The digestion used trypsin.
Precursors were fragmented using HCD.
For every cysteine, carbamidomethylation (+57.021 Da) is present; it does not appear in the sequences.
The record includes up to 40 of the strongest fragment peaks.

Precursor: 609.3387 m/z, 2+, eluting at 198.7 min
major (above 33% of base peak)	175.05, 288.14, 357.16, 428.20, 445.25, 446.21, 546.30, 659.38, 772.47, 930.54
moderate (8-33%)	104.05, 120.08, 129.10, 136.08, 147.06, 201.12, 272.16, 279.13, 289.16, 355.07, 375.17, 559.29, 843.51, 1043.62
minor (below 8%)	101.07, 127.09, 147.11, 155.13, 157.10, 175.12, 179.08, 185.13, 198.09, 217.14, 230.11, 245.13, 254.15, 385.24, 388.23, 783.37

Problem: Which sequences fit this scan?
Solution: {"[Carbamyl]-MLSALLTGVNR": 0.99}

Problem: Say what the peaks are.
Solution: 175.12 y1 +R, 289.16 y2 +N, 388.23 y3 +V, 445.25 y4 +G, 546.30 y5 +T, 659.38 y6 +L, 772.47 y7 +L, 843.51 y8 +A, 930.54 y9 +S, 1043.62 y10 +L, 175.05 b1 +[Carbamyl]-M, 288.14 b2 +L, 375.17 b3 +S, 446.21 b4 +A, 559.29 b5 +L, 357.16 b3-H2O, 428.20 b4-H2O, 147.06 a1, 129.10 internal-GV-CO, 157.10 internal-GV, 185.13 internal-AL, 201.12 internal-LS, 254.15 internal-LSA-H2O, 272.16 internal-LSA, 385.24 internal-LSAL, 104.05 imm M

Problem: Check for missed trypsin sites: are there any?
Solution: No missed cleavages.

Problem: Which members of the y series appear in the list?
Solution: y1, y2, y3, y4, y5, y6, y7, y8, y9 and y10.

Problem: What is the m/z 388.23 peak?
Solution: m/z 388.23 is due to y3, that is, the last 3 residues (VNR), charge 1+.

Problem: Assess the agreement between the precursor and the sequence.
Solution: By calculation the m/z is 609.3372, which means an error of +2.5 ppm.